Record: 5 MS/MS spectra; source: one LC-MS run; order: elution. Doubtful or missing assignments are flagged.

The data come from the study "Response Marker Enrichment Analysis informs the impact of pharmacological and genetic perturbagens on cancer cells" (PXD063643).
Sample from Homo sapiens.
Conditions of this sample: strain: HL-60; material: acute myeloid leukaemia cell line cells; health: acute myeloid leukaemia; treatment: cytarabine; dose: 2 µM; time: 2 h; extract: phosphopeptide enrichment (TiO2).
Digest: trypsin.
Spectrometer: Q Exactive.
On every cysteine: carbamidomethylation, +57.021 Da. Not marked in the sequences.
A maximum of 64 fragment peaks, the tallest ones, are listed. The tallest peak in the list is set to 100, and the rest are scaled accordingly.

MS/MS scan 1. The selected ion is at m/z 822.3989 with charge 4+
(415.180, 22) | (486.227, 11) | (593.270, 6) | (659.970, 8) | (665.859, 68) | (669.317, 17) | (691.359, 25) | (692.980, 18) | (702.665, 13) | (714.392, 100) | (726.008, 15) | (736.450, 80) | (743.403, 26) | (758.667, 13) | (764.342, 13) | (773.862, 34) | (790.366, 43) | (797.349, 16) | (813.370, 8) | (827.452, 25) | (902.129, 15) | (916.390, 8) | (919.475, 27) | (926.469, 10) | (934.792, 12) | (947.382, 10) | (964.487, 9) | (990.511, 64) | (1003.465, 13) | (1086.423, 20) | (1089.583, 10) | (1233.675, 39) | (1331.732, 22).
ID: DLADAPAEELQEKGS[Phospho]PAGPPPSQGQPAARPPK (prob. 0.60)
Ions assigned: {"b4": 415.180, "b5": 486.227, "y13++": 665.859, "y14++": 714.392, "y7": 736.450, "y12": 1233.675}

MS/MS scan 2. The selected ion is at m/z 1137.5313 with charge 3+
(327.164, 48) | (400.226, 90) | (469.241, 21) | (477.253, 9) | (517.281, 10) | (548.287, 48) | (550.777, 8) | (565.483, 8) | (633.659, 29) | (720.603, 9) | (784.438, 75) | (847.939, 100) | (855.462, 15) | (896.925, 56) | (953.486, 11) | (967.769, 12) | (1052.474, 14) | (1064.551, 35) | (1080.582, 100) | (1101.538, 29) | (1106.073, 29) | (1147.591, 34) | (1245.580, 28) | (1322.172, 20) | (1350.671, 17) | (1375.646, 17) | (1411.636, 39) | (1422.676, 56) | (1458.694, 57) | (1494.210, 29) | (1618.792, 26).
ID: [Acetyl]-AAAAAAGSGTPREEEGPAGEAAAS[Phospho]QPQAPTSVPGAR (prob. 0.75); alternatively [Acetyl]-AAAAAAGSGT[Phospho]PREEEGPAGEAAASQPQAPTSVPGAR (prob. 0.15)
Positional isomers that this scan does not fully resolve.
Ions assigned for the first candidate: {"b4": 327.164, "y4": 400.226, "b6": 469.241, "y8": 784.438, "y9": 855.462, "y11": 1080.582, "y28-H3PO4++": 1350.671, "y13": 1375.646, "b15": 1411.636, "y30-H3PO4++": 1422.676}

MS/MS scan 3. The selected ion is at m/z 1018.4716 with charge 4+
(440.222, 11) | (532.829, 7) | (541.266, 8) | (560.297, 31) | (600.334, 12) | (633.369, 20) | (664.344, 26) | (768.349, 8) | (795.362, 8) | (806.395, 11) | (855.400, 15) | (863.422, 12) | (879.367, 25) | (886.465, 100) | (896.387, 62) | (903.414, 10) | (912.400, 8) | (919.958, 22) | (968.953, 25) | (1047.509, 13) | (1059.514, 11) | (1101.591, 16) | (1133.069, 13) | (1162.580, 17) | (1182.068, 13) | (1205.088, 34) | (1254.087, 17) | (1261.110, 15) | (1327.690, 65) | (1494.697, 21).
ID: FYSQQNQPNLDTQSGPESLLNSQS[Phospho]PESKPQTPSQTK (prob. 0.60); alternatively FYSQQNQPNLDTQSGPESLLNS[Phospho]QSPESKPQTPSQTK (prob. 0.30)
Positional isomers that this scan does not fully resolve.
Ions assigned for the first candidate: {"internal PNLDT": 541.266, "y5": 560.297, "y12++": 664.344, "y15-H3PO4++": 806.395, "y15++": 855.400, "y16-H3PO4++": 863.422, "b7-NH3": 879.367, "y8": 886.465, "b7": 896.387, "y16-H2O++": 903.414, "y16++": 912.400, "y17-H3PO4++": 919.958, "y17++": 968.953, "y10": 1101.591, "y21-H3PO4++": 1133.069, "y21++": 1182.068, "y23-H3PO4++": 1205.088, "y23++": 1254.087, "y12": 1327.690, "y13": 1494.697}

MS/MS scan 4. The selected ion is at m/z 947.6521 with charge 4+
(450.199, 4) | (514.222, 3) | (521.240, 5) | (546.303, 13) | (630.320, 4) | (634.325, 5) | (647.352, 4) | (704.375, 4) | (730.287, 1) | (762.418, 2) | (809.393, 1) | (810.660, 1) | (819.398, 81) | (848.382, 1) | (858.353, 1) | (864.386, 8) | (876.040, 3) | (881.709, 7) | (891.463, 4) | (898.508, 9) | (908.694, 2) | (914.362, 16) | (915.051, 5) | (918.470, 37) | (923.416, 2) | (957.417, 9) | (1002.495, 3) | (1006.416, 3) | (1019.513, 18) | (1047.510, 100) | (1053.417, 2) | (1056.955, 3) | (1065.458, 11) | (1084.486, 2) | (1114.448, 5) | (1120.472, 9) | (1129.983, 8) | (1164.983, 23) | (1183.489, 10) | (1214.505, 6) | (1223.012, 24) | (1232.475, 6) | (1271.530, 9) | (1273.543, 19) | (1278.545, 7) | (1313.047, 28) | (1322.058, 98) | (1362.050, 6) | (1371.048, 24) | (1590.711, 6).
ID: REFITGDVEPTDAESEWHS[Phospho]ENEEEEKLAGDMK (prob. 0.98)
Ions assigned: {"y4": 450.199, "y5": 521.240, "b4": 546.303, "b5-NH3": 630.320, "y6": 634.325, "b5": 647.352, "b6": 704.375, "y7": 762.418, "b7": 819.398, "y15-H3PO4++": 864.386, "y8": 891.463, "y23+++": 914.362, "b8": 918.470, "y16-H3PO4++": 957.417, "y9-H2O": 1002.495, "y16++": 1006.416, "a9": 1019.513, "b9": 1047.510, "y18-H3PO4++": 1065.458, "y18++": 1114.448, "y19-H3PO4++": 1129.983, "y21-H3PO4++": 1223.012, "y22-H3PO4++": 1273.543, "y23-H3PO4++": 1322.058, "y23-H2O++": 1362.050, "y23++": 1371.048, "y14-H3PO4": 1590.711}

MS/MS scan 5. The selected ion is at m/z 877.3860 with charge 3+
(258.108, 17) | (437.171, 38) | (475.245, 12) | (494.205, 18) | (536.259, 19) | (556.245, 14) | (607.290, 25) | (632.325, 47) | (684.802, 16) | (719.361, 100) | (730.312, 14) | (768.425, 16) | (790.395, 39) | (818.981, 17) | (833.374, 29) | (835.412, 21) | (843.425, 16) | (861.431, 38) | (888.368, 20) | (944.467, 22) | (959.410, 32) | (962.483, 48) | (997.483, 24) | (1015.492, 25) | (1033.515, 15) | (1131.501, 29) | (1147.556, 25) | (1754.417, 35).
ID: LCYVALDFEQEMATAASSSS[Phospho]LEK (prob. 0.60); alternatively LCYVALDFEQEMATAASSS[Phospho]SLEK (prob. 0.20); alternatively LCYVALDFEQEMATAASS[Phospho]SSLEK (prob. 0.10)
Positional isomers that this scan does not fully resolve.
Ions assigned for the first candidate: {"b4": 536.259, "y4": 556.245, "b5": 607.290, "y6-H3PO4": 632.325, "y7-H3PO4": 719.361, "y6": 730.312, "y8-H3PO4": 790.395, "b7": 835.412, "y9-H3PO4": 861.431, "y8": 888.368, "y9": 959.410, "y10-H3PO4": 962.483, "y11-H3PO4": 1033.515, "y11": 1131.501}